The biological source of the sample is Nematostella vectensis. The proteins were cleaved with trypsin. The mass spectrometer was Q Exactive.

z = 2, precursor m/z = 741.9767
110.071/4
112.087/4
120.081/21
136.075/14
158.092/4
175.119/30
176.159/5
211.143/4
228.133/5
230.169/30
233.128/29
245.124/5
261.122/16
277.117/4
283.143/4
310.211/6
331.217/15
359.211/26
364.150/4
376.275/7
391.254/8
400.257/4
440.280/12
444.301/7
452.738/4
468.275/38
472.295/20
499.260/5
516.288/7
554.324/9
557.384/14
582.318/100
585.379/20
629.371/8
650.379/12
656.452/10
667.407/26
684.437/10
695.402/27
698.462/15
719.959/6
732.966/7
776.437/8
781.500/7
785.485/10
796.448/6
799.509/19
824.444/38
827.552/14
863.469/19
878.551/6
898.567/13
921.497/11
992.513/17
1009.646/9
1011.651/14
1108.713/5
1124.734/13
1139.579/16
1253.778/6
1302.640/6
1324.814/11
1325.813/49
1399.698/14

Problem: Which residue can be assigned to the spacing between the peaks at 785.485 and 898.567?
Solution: Here the gap is 113.082, a match for leucine or isoleucine (L/I) with its residue mass of 113.084.

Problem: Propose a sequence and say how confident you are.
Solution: [TMT6plex]-ELLLTPLVISR (confident, 99%)

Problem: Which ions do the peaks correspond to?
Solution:
| m/z | ion |
|---|---|
| 230.169 | cleaved tag |
| 175.119 | y1 |
| 359.211 | b1 |
| 667.407 | y6-17 |
| 472.295 | b2 |
| 585.379 | b3 |
| 799.509 | b5 |
| 331.217 | a1 |
| 698.462 | b4 |
| 557.384 | a3 |
| 1011.651 | y9 |
| 1124.734 | y10 |
| 898.567 | y8 |
| 785.485 | y7 |
| 684.437 | y6 |
| 1009.646 | b7 |
| 444.301 | a2 |
| 732.966 | parent-18(2+) |
| 781.500 | b5-18 |
| 310.211 | internal PLV |
| 878.551 | b6-18 |
| 245.124 | y2-17 |
| 1108.713 | b8 |
| 112.087 | imm R-17 |
| 158.092 | y1-17 |

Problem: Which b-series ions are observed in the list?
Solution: b1, b2, b3, b4, b5, b7 and b8.

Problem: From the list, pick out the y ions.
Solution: y1, y6, y7, y8, y9 and y10.

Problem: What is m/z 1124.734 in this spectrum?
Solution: The annotation at m/z 1124.734 is y10, which stands for the last 10 residues (LLLTPLVISR), charge 1+.

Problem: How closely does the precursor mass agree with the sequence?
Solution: theoretical_mz=741.9765; error=+0.3 ppm.